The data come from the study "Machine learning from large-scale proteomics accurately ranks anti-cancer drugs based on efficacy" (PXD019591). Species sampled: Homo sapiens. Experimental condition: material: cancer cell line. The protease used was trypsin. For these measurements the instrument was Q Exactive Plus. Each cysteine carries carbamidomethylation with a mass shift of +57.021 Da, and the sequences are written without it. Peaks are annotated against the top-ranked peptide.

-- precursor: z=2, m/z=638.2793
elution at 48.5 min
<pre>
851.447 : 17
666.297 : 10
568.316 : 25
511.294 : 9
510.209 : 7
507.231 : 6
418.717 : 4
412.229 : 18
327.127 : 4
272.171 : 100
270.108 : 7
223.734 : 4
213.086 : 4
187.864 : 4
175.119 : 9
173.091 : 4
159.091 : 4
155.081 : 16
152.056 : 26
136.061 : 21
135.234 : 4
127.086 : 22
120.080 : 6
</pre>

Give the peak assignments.
175.119 y_1 +R; 272.171 y_2 +P; 510.209 y_4 +GT[Phospho]; 666.297 y_6 +GV; 155.081 b_2 +GP; 270.108 b_3 +D; 327.127 b_4 +G; 412.229 y_4-H3PO4; 511.294 y_5-H3PO4; 568.316 y_6-H3PO4; 851.447 y_8-H3PO4; 127.086 a_2; 213.086 int(PD); 159.091 imm. W

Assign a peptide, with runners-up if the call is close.
GPDGPWGVGT[Phospho]PR
Confidence: firm

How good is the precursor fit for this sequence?
Compared with the calculated m/z (638.2795), the error amounts to -0.4 ppm.